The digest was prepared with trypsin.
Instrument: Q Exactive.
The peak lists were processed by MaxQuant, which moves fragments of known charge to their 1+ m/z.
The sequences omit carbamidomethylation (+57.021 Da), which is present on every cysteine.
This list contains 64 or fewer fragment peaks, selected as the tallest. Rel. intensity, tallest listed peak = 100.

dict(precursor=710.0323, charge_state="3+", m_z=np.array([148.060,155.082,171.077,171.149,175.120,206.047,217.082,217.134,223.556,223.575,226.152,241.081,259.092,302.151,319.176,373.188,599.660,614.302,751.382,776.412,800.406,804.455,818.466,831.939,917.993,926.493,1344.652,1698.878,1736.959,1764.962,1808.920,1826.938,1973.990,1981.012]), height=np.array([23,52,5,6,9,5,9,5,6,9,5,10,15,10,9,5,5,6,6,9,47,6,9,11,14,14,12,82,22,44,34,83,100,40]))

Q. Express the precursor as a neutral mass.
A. It is 2127.075 Da, since (m/z − 1.00728) × 3 gives that value.

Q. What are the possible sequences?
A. GPFQVVRPPLRQPYESEE
ID confidence: 99%
Close rivals: n/a

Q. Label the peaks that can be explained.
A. 148.060 is y1 | 155.082 is b2 | 217.082 is int ES | 259.092 is y2-H2O | 302.151 is b3 | 373.188 is int PFQ | 800.406 is y13++ | 818.466 is b14++ | 917.993 is b16-NH3++ | 926.493 is b16++ | 1344.652 is y11 | 1698.878 is y14 | 1736.959 is a15 | 1764.962 is b15 | 1808.920 is y15-H2O | 1826.938 is y15 | 1973.990 is y16 | 1981.012 is b17

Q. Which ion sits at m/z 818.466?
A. The signal at m/z 818.466 corresponds to b14++, namely the first 14 residues (GPFQVVRPPLRQPY), charge 2+.

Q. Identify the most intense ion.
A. m/z 1973.990 is identified as y16, representing the last 16 residues (FQVVRPPLRQPYESEE), charge 1+.

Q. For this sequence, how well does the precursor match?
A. With a calculated m/z of 710.0322, the error comes to +0.1 ppm.

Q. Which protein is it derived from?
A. 12S seed storage protein CRC (CRC, Q96318), residues 306 to 323; the same sequence is also encoded elsewhere (other genes: 1).